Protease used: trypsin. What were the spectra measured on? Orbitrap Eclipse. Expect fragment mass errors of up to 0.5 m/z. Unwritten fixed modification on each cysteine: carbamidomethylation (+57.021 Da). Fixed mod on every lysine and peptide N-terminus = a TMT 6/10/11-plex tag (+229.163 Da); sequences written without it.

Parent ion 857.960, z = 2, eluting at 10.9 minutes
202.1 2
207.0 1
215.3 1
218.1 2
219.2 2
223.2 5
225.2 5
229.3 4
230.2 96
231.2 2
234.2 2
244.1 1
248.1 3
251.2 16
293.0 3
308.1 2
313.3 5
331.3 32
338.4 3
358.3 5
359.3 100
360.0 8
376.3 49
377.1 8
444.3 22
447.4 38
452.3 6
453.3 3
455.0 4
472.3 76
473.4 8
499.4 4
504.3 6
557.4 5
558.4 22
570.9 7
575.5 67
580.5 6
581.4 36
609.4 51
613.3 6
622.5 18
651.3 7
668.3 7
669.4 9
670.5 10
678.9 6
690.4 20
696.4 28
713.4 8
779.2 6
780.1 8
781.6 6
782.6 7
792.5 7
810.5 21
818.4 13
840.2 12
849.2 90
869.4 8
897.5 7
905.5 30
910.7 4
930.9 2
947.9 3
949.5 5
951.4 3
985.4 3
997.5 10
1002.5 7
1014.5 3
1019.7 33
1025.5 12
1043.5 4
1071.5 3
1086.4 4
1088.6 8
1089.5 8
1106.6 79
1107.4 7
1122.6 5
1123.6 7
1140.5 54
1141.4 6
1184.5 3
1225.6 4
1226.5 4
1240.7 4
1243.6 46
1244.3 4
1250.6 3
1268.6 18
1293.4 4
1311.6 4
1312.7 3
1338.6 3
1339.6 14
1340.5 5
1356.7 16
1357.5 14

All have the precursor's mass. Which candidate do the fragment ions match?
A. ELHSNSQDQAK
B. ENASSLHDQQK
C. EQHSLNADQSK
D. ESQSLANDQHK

It's A: ELHSNSQDQAK.

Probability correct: 99%
Marked peaks: a1 = 331.3, y1-H2O = 358.3, b1 = 359.3, y1 = 376.3, y1+i = 377.1, a2 = 444.3, y2 = 447.4, b2 = 472.3, b2+i = 473.4, y3-H2O = 557.4, y3-NH3 = 558.4, y3 = 575.5, a3 = 581.4, b3 = 609.4, y9(2+) = 622.5, y10(2+) = 678.9, y4 = 690.4, b4 = 696.4, b5-H2O = 792.5, b5 = 810.5, y5 = 818.4, p-H2O(2+) = 849.2, b6 = 897.5, y6 = 905.5, a7 = 997.5, y7-NH3 = 1002.5, y7 = 1019.7, b7 = 1025.5, y8-H2O = 1088.6, y8 = 1106.6, y8+i = 1107.4, b8-H2O = 1122.6, b8-NH3 = 1123.6, b8 = 1140.5, b8+i = 1141.4, y9-H2O = 1225.6, y9-NH3 = 1226.5, y9 = 1243.6, b9-H2O = 1250.6, b9 = 1268.6, a10 = 1311.6, y10-H2O = 1338.6, b10 = 1339.6, b10+i = 1340.5, y10 = 1356.7